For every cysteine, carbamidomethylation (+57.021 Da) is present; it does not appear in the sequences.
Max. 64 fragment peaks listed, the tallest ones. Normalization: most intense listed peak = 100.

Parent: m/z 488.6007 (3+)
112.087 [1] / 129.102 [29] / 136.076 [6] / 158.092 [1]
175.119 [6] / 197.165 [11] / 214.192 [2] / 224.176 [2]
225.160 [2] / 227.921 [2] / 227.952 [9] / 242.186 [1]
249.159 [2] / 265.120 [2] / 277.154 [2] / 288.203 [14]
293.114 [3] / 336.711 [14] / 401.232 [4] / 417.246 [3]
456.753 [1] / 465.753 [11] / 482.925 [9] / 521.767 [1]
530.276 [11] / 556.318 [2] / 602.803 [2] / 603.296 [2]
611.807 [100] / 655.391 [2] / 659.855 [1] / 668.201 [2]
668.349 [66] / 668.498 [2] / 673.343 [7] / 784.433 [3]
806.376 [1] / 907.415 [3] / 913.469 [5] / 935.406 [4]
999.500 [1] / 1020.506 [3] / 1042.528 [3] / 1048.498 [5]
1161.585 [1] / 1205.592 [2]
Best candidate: KIYEEEVRELR
P(correct): 99%
Other possibilities: none found
Modified residues: none | Elemental formula: C64H106N18O21 | Calculated mass: 1462.7780 Da | Precursor error: +1.6 ppm | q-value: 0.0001 | Protein match: Glial fibrillary acidic protein (Gfap, P03995) | Position in protein: 199-209 | Neutral mass: 1462.780 Da | Residues whose order the peaks leave open: V7-R8
Matched peaks:
| m/z | ion |
|---|---|
| 175.119 | y(1) |
| 288.203 | y(2) |
| 417.246 | y(3) |
| 336.711 | y(5)^2+ |
| 401.232 | y(6)^2+ |
| 465.753 | y(7)^2+ |
| 530.276 | y(8)^2+ |
| 611.807 | y(9)^2+ |
| 668.349 | y(10)^2+ |
| 242.186 | b(2) |
| 158.092 | y(1)-NH3 |
| 556.318 | y(4)-NH3 |
| 655.391 | y(5)-NH3 |
| 784.433 | y(6)-NH3 |
| 913.469 | y(7)-NH3 |
| 456.753 | y(7)-H2O^2+ |
| 521.767 | y(8)-NH3^2+ |
| 602.803 | y(9)-H2O^2+ |
| 603.296 | y(9)-NH3^2+ |
| 224.176 | b(2)-H2O |
| 225.160 | b(2)-NH3 |
| 214.192 | a(2) |
| 482.925 | p-NH3^3+ |
| 249.159 | internal IY-CO |
| 265.120 | internal YE-CO |
| 277.154 | internal IY |
| 293.114 | internal YE |
| 112.087 | imm R-NH3 |
| 136.076 | imm Y |

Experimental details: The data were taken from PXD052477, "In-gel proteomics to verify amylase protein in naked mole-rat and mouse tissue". Species listed for the study: Mus musculus and Heterocephalus glaber. Recorded for this sample: extract: in-gel tryptic digest. Digestion: trypsin. Setup: Orbitrap Exploris 480, HCD.